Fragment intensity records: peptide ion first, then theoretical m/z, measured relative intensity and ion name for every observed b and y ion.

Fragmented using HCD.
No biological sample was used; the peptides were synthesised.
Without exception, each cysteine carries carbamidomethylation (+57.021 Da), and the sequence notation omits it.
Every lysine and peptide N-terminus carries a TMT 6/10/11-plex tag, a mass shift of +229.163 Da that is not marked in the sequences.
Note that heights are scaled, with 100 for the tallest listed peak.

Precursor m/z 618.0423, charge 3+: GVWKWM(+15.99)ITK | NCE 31
[287.192,15%] [b1]
[376.276,92%] [y1]
[386.260,62%] [b2]
[465.302,100%] [b4++]
[477.323,92%] [y2]
[558.342,85%] [b5++]
[572.339,23%] [b3]
[590.407,69%] [y3]
[631.860,85%] [b6++]
[640.894,23%] [y6++]
[688.402,54%] [b7++]
[733.933,62%] [y7++]
[737.443,46%] [y4]
[738.926,31%] [b8++]
[783.468,15%] [y8++]
[923.522,38%] [y5]

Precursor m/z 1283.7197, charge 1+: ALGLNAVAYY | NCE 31
[301.207,18%] [b1]
[345.145,1%] [y2]
[414.291,20%] [b2]
[471.313,29%] [b3]
[584.397,32%] [b4]
[698.440,70%] [b5]
[769.477,100%] [b6]
[868.545,82%] [b7]
[939.582,58%] [b8]
[1102.646,17%] [b9]

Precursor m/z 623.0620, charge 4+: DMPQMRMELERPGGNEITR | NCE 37
[175.119,64%] [y1]
[276.167,9%] [y2]
[345.197,55%] [b1]
[389.251,27%] [y3]
[422.220,27%] [y8++]
[476.238,64%] [b2]
[494.749,18%] [b6++]
[500.270,27%] [y9++]
[549.605,27%] [b11+++]
[621.333,36%] [y11++]
[624.790,45%] [b8++]
[657.985,18%] [b15+++]
[672.003,9%] [y17+++]
[681.333,18%] [b9++]
[685.855,27%] [y12++]
[689.358,9%] [y6]
[700.999,55%] [b16+++]
[701.349,100%] [b4]
[715.684,82%] [y18+++]
[738.694,9%] [b17+++]
[745.854,36%] [b10++]
[746.379,45%] [y7]
[751.375,36%] [y13++]
[772.376,9%] [b18+++]
[843.432,64%] [y8]

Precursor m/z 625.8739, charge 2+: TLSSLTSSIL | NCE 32
[132.102,5%] [y1]
[245.186,21%] [y2]
[331.218,2%] [b1]
[444.302,6%] [b2]
[531.334,6%] [b3]
[618.366,54%] [b4]
[731.450,100%] [b5]
[832.498,26%] [b6]
[919.530,13%] [b7]
[920.530,6%] [y9]
[1006.562,45%] [b8]

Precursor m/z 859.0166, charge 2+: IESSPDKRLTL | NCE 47
[233.150,6%] [y2]
[343.254,80%] [b1]
[430.300,10%] [y5++]
[472.297,72%] [b2]
[502.335,18%] [y4]
[559.329,44%] [b3]
[608.353,3%] [b7++]
[646.361,35%] [b4]
[858.441,43%] [b6]
[859.593,100%] [y5]
[1071.672,6%] [y7]
[1158.704,4%] [y8]
[1215.698,4%] [b7]
[1245.736,8%] [y9]
[1374.779,6%] [y10]

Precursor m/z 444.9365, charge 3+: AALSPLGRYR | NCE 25
[175.119,40%] [y1]
[276.156,7%] [y4++]
[301.207,9%] [b1]
[338.182,10%] [y2]
[372.244,32%] [b2]
[381.224,60%] [y6++]
[424.741,18%] [y7++]
[481.283,7%] [y8++]
[485.328,72%] [b3]
[498.314,34%] [b8++]
[516.801,20%] [y9++]
[551.305,20%] [y4]
[572.361,100%] [b4]
[579.845,27%] [b9++]
[761.442,12%] [y6]
[782.497,3%] [b6]

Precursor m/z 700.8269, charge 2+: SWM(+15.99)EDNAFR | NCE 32
[175.119,48%] [y1]
[317.202,26%] [b1]
[393.224,4%] [y3]
[503.282,13%] [b2]
[507.267,100%] [y4]
[622.294,13%] [y5]
[650.317,9%] [b3]
[751.337,9%] [y6]
[779.360,4%] [b4]
[894.386,22%] [b5]
[1008.429,9%] [b6]
[1079.467,13%] [b7]
[1084.452,4%] [y8]
[1226.535,9%] [b8]

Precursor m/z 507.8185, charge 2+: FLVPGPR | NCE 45
[175.119,22%] [y1]
[272.172,8%] [y2]
[329.193,4%] [y3]
[377.239,80%] [b1]
[426.246,43%] [y4]
[490.323,100%] [b2]
[525.314,8%] [y5]
[589.391,46%] [b3]
[638.398,10%] [y6]
[686.444,1%] [b4]
[743.465,7%] [b5]

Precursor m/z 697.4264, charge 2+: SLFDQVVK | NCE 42
[317.202,83%] [b1]
[376.276,79%] [y1]
[430.286,46%] [b2]
[475.344,62%] [y2]
[574.413,19%] [y3]
[577.355,22%] [b3]
[692.382,100%] [b4]
[702.471,24%] [y4]
[817.498,13%] [y5]
[820.440,56%] [b5]
[919.509,21%] [b6]
[964.567,9%] [y6]
[1018.577,7%] [b7]
[1077.651,8%] [y7]

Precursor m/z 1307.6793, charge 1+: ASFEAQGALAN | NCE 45
[133.061,4%] [y1]
[204.098,2%] [y2]
[301.207,89%] [b1]
[388.239,100%] [b2]
[535.308,44%] [b3]
[664.350,69%] [b4]
[735.387,18%] [b5]
[863.446,10%] [b6]
[920.468,5%] [b7]

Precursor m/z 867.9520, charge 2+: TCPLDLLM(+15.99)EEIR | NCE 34
[175.119,51%] [y1]
[288.203,52%] [y2]
[331.218,39%] [b1]
[417.246,22%] [y3]
[491.249,44%] [b2]
[546.288,7%] [y4]
[701.385,12%] [b4]
[806.408,6%] [y6]
[816.412,100%] [b5]
[919.492,30%] [y7]
[929.496,21%] [b6]
[1042.580,23%] [b7]
[1244.656,15%] [y10]
[1404.686,5%] [y11]
[1447.701,6%] [b10]
[1560.785,7%] [b11]